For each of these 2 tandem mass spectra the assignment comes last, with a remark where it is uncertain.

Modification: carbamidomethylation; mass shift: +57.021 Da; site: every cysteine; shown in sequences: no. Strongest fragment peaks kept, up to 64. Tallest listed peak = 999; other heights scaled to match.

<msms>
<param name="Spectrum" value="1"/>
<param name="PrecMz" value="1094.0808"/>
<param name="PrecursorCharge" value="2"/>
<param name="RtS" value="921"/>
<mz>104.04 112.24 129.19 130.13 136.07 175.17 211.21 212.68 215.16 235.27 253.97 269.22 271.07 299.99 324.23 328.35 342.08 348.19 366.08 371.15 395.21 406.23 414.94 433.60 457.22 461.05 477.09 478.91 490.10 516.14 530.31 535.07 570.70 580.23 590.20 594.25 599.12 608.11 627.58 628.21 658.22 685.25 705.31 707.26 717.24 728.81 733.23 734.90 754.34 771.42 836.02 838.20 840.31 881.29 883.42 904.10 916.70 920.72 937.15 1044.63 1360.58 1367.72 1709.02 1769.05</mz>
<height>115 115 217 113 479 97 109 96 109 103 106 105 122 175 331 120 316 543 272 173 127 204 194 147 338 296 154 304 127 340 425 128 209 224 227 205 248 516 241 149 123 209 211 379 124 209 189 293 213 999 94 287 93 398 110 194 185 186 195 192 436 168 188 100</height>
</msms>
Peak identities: 771.42 [y6+], 348.19 [b3-H2O+], 608.11 [b5+], 136.07 [immonium Y], 707.26 [b6+], 461.05 [b4-H2O+], 366.08 [b3+], 590.20 [b5-H2O+], 580.23 [a5+], 754.34 [y6-NH3+], 1709.02 [y15+], 1367.72 [y12+], 883.42 [y7-NH3+]
Rank 1: DSYIEVLLPLGSEPELREK, 90%
Error: -0.0 ppm

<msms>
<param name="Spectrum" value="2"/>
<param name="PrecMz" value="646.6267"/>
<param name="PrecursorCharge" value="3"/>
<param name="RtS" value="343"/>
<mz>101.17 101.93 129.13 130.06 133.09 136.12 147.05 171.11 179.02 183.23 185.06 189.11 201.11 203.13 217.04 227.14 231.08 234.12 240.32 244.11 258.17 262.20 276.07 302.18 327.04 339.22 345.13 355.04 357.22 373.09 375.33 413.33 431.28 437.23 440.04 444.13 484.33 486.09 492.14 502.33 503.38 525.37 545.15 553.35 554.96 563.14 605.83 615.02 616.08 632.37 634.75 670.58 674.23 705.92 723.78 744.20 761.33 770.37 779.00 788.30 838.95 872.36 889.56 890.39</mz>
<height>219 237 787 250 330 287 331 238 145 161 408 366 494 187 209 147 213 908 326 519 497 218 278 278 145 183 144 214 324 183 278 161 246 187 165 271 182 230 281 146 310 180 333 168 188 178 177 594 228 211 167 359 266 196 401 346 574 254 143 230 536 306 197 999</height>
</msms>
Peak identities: 890.39 [y7+], 234.12 [a2+], 129.13 [y1-H2O+], 761.33 [y6+], 838.95 [y14++], 723.78 [y12++], 545.15 [b5-H2O+], 147.05 [y1+], 133.09 [a1+], 503.38 [y4+], 492.14 [b4+], 276.07 [y2+], 674.23 [b6-H2O+], 788.30 [y13++], 632.37 [y5+], 889.56 [y15++], 563.14 [b5+], 502.33 [y8++]
Rank 1: CTTEAEQDIEEEKVEK, 70% / CTTEAEQEVEEEKVEK, 25%
The fragments do not clearly separate these candidates.

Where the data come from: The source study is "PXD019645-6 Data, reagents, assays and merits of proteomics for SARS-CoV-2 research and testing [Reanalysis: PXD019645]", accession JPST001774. Protein cleavage by trypsin. Instrument for these spectra: Orbitrap Fusion Lumos. Fragments were measured at unit resolution, so match them within 0.5 m/z.